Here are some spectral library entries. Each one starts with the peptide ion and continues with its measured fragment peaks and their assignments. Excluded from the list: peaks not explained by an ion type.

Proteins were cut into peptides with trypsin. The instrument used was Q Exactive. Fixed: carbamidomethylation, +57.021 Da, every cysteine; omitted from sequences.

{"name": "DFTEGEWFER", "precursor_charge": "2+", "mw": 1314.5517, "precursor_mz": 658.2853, "mass_to_charge": [112.087,120.082,158.093,159.078,159.092,175.119,187.072,203.103,213.087,221.129,231.096,235.108,249.125,263.103,270.110,277.118,287.136,288.120,298.104,304.163,316.117,346.141,364.149,373.151,417.164,434.206,451.230,620.286,637.311,766.355,805.370,806.348,823.378,934.408,952.417,1053.469], "y": [2,48,4,1,18,28,3,19,7,2,7,100,3,17,3,4,4,3,2,7,2,10,3,4,2,5,12,3,30,7,1,2,65,6,33,42], "annotation": ["Imm-R-NH3","Imm-F","y1-NH3","internal EG-CO","Imm-W","y1","internal EG","internal TE-CO","internal TE-H2O","internal FT-CO","internal TE","a2","internal FT","b2","internal TEG-H2O","internal FE","y2-NH3","internal TEG","internal EGE-H2O","y2","internal EGE","b3-H2O","b3","internal GEW","internal TEGE","y3-NH3","y3","y4-NH3","y4","y5","y6-H2O","y6-NH3","y6","y7-H2O","y7","y8"]}
Reliability: near certain, 99%